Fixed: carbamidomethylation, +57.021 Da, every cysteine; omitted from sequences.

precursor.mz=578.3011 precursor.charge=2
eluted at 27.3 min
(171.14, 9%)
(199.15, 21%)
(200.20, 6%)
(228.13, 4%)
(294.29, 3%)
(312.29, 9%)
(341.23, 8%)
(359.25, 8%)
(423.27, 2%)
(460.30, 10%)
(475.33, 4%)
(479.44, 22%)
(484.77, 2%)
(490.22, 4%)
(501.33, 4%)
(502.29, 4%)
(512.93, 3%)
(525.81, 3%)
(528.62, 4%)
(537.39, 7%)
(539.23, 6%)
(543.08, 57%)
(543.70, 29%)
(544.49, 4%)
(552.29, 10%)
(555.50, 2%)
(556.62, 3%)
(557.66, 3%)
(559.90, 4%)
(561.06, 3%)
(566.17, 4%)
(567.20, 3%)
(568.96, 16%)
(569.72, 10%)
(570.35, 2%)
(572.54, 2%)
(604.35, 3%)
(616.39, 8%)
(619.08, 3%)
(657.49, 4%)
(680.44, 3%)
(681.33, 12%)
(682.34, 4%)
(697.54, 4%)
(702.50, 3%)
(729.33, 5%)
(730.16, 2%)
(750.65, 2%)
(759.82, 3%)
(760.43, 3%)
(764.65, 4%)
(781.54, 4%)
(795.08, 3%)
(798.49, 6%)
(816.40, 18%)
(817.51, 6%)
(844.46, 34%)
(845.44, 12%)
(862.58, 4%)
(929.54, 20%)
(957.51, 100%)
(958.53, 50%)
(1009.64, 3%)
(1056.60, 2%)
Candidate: VVLYEEEFK, probability 99%
Modified residues: none
Formula: C55H82N10O17
Calculated monoisotopic mass: 1154.5859 Da
Matched intensity: 50%
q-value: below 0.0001
Observed mass: 1154.588 Da
Labelled peaks: {"423.27": "y3", "552.29": "y4", "681.33": "y5", "341.23": "y5 2+", "844.46": "y6", "957.51": "y7", "479.44": "y7 2+", "1056.60": "y8", "199.15": "b2", "312.29": "b3", "475.33": "b4", "604.35": "b5", "862.58": "b7", "1009.64": "b8", "171.14": "a2", "682.34": "y5 isotope", "845.44": "y6 isotope", "958.53": "y7 isotope"}

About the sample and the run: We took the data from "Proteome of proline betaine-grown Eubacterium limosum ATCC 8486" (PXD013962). This sample is of Eubacterium limosum origin. The study asks which enzymes let the human gut acetogen Eubacterium limosum demethylate proline betaine to N-methyl proline. Cells grown on defined medium with proline betaine were profiled by proteomics, and the proteomes were compared with lactate-grown cells to find the proline betaine:tetrahydrofolate methyltransferase system. Sample details: strain: ATCC 8486; material: cells; medium: defined medium with 50 mM proline betaine; treatment: growth substrate proline betaine. Digestion was done with trypsin. The experiment used Orbitrap Fusion as its mass spectrometer. MS2 resolution: low (0.5 m/z tolerance).